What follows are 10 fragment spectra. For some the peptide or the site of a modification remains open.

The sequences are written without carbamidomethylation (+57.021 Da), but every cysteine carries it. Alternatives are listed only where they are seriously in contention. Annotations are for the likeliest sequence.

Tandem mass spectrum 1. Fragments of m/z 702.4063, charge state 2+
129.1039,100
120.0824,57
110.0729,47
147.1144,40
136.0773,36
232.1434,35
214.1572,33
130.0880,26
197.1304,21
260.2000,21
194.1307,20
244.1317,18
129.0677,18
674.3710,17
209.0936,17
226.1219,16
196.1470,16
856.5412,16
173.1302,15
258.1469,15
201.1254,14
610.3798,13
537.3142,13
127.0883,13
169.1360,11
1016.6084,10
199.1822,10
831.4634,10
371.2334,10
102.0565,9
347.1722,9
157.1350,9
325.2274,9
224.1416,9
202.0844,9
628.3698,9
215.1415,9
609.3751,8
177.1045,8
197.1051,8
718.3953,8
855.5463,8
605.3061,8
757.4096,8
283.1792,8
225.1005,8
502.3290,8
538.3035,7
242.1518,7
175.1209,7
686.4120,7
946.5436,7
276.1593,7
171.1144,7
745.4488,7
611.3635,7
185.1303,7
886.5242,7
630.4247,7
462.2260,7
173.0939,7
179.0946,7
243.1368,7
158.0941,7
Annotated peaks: 110.0729: immonium H; 158.0941: y1-NH3; 175.1209: y1; 197.1304: a2; 232.1434: y2; 347.1722: y3; 605.3061: b6; 686.4120: y6; 718.3953: b7; 831.4634: b8; 856.5412: y8
Rank 1: [-17.0265]-QIVSHGIIILN[+0.9840]GR
Estimated probability: 0.99
Lower-ranked matches: none
Modifications: cyclisation to pyroglutamate on the N-terminus and deamidation on N11 | Molecular formula: C63H106N18O18

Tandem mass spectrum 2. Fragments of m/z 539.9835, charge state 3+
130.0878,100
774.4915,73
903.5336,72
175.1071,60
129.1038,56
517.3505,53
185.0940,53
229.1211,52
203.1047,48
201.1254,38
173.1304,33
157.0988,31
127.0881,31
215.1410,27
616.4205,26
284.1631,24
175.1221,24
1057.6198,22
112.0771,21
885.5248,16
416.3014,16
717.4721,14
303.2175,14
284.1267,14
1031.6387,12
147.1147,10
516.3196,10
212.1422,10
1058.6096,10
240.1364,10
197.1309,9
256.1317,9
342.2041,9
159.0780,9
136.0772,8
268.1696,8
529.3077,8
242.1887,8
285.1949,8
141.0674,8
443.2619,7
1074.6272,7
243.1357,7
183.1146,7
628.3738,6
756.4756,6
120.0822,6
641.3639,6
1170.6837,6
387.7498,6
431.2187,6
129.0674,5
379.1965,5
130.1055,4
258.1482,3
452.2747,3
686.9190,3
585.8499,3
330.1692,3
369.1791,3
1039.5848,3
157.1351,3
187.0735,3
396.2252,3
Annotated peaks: 175.1221: y1; 240.1364: GTV-H2O internal; 258.1482: GTV internal; 303.2175: y2; 330.1692: TVE internal; 342.2041: VEI internal; 387.7498: y7 2+; 416.3014: y3; 443.2619: y8-H2O 2+; 452.2747: y8 2+; 516.3196: y9 2+; 517.3505: y4; 616.4205: y5; 628.3738: y11-H2O 2+; 686.9190: y12 2+; 717.4721: y6; 756.4756: y7-H2O; 774.4915: y7; 885.5248: y8-H2O; 903.5336: y8; 1031.6387: y9
Rank 1: [+42.0106]-TTVEIKEGTVTLKR selected as M+1
Estimated probability: 0.95
Lower-ranked matches: none
Modifications: acetylation on the N-terminus | Molecular formula: C70H125N19O24

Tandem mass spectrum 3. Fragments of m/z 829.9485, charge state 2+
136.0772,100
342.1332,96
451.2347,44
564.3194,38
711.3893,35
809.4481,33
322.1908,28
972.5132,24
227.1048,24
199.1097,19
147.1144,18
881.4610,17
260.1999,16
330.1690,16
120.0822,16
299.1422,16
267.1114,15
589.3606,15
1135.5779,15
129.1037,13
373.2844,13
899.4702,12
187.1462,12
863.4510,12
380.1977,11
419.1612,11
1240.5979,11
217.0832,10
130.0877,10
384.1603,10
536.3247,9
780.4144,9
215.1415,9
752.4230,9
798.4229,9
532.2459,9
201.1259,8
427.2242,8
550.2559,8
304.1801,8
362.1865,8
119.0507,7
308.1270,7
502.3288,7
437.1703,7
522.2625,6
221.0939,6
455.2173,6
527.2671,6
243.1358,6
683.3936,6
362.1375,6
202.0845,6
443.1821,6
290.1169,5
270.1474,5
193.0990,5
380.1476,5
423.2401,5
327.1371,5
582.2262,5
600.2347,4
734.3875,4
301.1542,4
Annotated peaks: 120.0822: immonium F; 129.1037: y1-H2O; 130.0877: y1-NH3; 136.0772: immonium Y; 147.1144: y1; 199.1097: b2; 260.1999: y2; 550.2559: YEEK internal; 809.4481: y6; 972.5132: y7
Rank 1: [+42.0106]-GVLFIDYYEEKLK
Estimated probability: 0.99
Lower-ranked matches: none
Modifications: acetylation on the N-terminus | Molecular formula: C80H119N15O23

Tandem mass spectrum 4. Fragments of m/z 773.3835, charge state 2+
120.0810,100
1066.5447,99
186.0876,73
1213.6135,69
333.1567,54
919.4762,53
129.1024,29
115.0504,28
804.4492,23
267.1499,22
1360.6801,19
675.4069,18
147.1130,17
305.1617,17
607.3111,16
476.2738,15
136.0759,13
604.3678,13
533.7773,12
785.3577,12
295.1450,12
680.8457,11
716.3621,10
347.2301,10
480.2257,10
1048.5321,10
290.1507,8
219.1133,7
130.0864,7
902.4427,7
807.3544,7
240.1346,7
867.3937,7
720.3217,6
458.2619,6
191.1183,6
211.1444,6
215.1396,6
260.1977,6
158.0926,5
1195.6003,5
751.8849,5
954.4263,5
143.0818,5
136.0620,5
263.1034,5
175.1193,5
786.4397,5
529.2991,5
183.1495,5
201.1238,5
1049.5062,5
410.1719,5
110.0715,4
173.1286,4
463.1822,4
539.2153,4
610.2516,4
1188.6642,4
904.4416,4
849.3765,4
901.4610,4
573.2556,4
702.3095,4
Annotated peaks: 120.0810: immonium F; 129.1024: y1-H2O; 130.0864: y1-NH3; 147.1130: y1; 173.1286: SL-CO internal; 191.1183: AF-CO internal; 201.1238: SL internal; 219.1133: AF internal; 260.1977: y2; 263.1034: FD internal; 267.1499: FF-CO internal; 295.1450: FF internal; 347.2301: y3; 410.1719: FFD internal; 458.2619: y4-H2O; 463.1822: FDEA internal; 476.2738: y4; 533.7773: y9 2+; 539.2153: FFDE internal; 604.3678: y5; 607.3111: y10 2+; 675.4069: y6; 680.8457: y11 2+; 716.3621: y12 2+; 786.4397: y7-H2O; 804.4492: y7; 901.4610: y8-H2O; 902.4427: y8-NH3; 919.4762: y8; 1048.5321: y9-H2O; 1066.5447: y9; 1195.6003: y10-H2O; 1213.6135: y10; 1360.6801: y11
Rank 1: [+42.0106]-AAFFFDEAKESLK selected as M+1
Estimated probability: 0.99
Lower-ranked matches: none
Modifications: acetylation on the N-terminus | Molecular formula: C73H105N15O22

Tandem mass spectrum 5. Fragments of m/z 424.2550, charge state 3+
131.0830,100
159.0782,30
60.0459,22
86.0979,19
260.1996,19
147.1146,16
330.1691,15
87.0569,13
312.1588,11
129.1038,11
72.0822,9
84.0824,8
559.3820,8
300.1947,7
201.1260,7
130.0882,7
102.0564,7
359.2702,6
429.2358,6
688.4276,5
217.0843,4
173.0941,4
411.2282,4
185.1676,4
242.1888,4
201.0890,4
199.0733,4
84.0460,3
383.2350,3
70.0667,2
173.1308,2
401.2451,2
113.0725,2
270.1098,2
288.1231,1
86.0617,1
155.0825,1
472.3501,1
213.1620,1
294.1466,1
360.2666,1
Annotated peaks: 60.0459: a1; 72.0822: immonium V; 84.0460: immonium E-H2O; 84.0824: immonium K-NH3; 86.0979: immonium L/I; 102.0564: immonium E; 129.1038: y1-H2O; 130.0882: y1-NH3; 147.1146: y1; 173.1308: a2; 201.1260: b2; 242.1888: y2-H2O; 260.1996: y2; 312.1588: b3-H2O; 330.1691: b3; 359.2702: y3; 472.3501: y4
Rank 1: SIELLN[+0.9840]QIVLK
Estimated probability: 0.60
Lower-ranked matches: SIELLNQ[+0.9840]IVLK, 0.20; SIELLNQIVLK selected as M+1, 0.15

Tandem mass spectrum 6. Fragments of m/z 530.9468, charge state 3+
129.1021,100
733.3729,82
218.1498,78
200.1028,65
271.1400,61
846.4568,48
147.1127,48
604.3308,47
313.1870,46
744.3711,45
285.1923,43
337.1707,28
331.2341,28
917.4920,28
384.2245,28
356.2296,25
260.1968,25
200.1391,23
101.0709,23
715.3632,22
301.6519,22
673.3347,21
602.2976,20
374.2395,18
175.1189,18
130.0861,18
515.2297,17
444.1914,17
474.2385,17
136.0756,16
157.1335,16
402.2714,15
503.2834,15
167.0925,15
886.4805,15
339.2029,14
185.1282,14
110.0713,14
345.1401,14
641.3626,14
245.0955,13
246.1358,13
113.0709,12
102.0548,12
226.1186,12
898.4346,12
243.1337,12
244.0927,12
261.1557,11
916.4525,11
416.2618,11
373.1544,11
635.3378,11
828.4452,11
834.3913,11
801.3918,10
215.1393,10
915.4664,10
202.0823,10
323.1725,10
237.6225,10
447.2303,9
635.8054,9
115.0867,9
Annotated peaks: 101.0709: immonium Q; 102.0548: immonium E; 129.1021: y1-H2O; 130.0861: y1-NH3; 147.1127: y1; 237.6225: b4 2+; 260.1968: y2; 271.1400: QAA internal; 301.6519: b5 2+; 337.1707: b6 2+; 345.1401: TEN internal; 356.2296: y3-H2O; 373.1544: PM[+15.9949]Q internal; 374.2395: y3; 384.2245: QAAI internal; 444.1914: PM[+15.9949]QA internal; 474.2385: b4; 503.2834: y4; 515.2297: PM[+15.9949]QAA internal; 602.2976: b5; 604.3308: y5; 673.3347: b6; 715.3632: y6-H2O; 733.3729: y6; 744.3711: b7; 828.4452: y7-H2O; 846.4568: y7; 917.4920: y8
Rank 1: KTPM[+15.9949]QAAIETENIK selected as M+1
Estimated probability: 0.99
Lower-ranked matches: none
Modifications: oxidation on M4 | Molecular formula: C67H116N18O24S

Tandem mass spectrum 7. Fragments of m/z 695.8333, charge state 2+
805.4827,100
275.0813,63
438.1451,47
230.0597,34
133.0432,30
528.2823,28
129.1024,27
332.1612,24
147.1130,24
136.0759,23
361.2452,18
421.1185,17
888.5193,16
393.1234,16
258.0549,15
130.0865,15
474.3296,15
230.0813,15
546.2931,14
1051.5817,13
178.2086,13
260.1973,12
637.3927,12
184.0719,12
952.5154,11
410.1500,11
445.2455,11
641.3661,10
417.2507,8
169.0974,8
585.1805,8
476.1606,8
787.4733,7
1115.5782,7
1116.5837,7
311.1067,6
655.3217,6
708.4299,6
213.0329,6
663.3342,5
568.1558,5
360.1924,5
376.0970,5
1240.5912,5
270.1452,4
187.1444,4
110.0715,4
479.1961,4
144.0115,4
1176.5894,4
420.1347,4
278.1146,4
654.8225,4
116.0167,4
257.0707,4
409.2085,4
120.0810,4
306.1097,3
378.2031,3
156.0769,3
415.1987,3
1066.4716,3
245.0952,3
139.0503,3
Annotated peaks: 129.1024: y1-H2O; 130.0865: y1-NH3; 133.0432: a1; 136.0759: immonium Y; 147.1130: y1; 169.0974: PA internal; 245.0952: M[+15.9949]P internal; 257.0707: b2-H2O; 258.0549: b2-NH3; 260.1973: y2; 275.0813: b2; 278.1146: NY internal; 311.1067: YM[+15.9949] internal; 332.1612: PAY internal; 360.1924: YLT-H2O internal; 361.2452: y3; 378.2031: YLT internal; 410.1500: a3; 420.1347: b3-H2O; 421.1185: b3-NH3; 438.1451: b3; 445.2455: PAYL internal; 474.3296: y4; 479.1961: YM[+15.9949]PA internal; 546.2931: PAYLT internal; 568.1558: b4-NH3; 585.1805: b4; 637.3927: y5; 663.3342: prec-CH4SO 2+; 708.4299: y6; 787.4733: y7-H2O; 805.4827: y7; 888.5193: y8-CH4SO; 952.5154: y8; 1051.5817: y9-CH4SO; 1066.4716: b9-CH4SO; 1115.5782: y9; 1116.5837: y9 isotope
Rank 1: CNYM[+15.9949]PAYLTIK selected as M+1
Estimated probability: 0.99
Lower-ranked matches: none
Modifications: oxidation on M4 | Molecular formula: C62H96N14O18S2

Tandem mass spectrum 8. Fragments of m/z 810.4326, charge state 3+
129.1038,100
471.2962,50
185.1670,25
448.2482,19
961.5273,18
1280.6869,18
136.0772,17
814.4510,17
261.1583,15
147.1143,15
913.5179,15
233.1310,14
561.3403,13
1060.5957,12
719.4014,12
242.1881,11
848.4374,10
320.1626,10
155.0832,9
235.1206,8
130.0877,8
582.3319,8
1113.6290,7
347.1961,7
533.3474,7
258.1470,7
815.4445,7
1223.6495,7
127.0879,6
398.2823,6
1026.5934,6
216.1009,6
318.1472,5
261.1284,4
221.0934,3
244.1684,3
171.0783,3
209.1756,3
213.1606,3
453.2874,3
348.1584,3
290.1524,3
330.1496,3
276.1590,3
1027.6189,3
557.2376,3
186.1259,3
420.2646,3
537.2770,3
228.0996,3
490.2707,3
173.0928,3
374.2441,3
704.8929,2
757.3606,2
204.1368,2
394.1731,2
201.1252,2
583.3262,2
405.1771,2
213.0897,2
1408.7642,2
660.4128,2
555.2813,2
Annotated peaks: nothing assigned
Rank 1: not identified

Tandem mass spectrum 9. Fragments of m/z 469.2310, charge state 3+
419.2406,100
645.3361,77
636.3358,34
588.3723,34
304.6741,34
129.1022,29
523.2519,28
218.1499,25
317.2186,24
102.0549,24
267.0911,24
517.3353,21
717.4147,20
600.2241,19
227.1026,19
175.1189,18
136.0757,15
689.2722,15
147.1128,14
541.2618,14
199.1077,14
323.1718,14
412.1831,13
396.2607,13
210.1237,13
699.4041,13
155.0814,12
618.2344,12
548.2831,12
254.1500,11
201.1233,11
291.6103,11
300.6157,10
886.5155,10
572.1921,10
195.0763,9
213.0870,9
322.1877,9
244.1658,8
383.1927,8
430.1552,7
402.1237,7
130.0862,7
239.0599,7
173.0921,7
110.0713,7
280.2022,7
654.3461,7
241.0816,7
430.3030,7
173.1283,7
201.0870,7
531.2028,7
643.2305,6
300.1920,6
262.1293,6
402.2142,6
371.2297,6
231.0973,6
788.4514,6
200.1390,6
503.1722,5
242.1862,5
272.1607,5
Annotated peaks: 102.0549: immonium E; 175.1189: y1; 210.1237: y3 2+; 322.1877: y2; 323.1718: y5 2+; 402.2142: y3-NH3; 419.2406: y3; 548.2831: y4; 645.3361: y5; 886.5155: y7
Rank 1: [+42.0106]-EEAM[+15.9949]KIPEPFR selected as M+1
Estimated probability: 0.90
Lower-ranked matches: none
Modifications: acetylation on the N-terminus and oxidation on M4 | Molecular formula: C62H97N15O20S

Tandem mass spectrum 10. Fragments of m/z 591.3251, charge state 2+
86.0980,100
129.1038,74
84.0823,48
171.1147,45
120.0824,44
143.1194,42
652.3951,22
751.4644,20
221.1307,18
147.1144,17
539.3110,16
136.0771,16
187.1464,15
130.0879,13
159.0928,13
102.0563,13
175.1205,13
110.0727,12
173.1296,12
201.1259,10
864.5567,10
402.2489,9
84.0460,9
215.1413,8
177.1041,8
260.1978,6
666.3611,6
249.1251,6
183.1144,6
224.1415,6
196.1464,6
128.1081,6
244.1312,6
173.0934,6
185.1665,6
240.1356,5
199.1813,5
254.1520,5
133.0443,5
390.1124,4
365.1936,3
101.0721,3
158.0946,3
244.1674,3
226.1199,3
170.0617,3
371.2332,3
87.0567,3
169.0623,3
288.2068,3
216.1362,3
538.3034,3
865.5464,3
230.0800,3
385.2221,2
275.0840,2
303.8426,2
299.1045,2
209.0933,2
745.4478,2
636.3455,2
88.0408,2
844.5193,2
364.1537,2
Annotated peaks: 86.0980: immonium L/I; 87.0567: immonium N; 110.0727: immonium H; 133.0443: immonium C(cam); 158.0946: y1-NH3; 175.1205: y1; 288.2068: y2; 365.1936: LHN internal; 385.2221: y3-NH3; 402.2489: y3; 539.3110: y4; 652.3951: y5; 751.4644: y6; 864.5567: y7; 865.5464: y7 isotope
Rank 1: [+42.0106]-NCLVLHNIR selected as M+1
Estimated probability: 0.98
Lower-ranked matches: none
Modifications: acetylation on the N-terminus | Molecular formula: C50H85N17O14S

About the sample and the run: Biological source: Borreliella burgdorferi. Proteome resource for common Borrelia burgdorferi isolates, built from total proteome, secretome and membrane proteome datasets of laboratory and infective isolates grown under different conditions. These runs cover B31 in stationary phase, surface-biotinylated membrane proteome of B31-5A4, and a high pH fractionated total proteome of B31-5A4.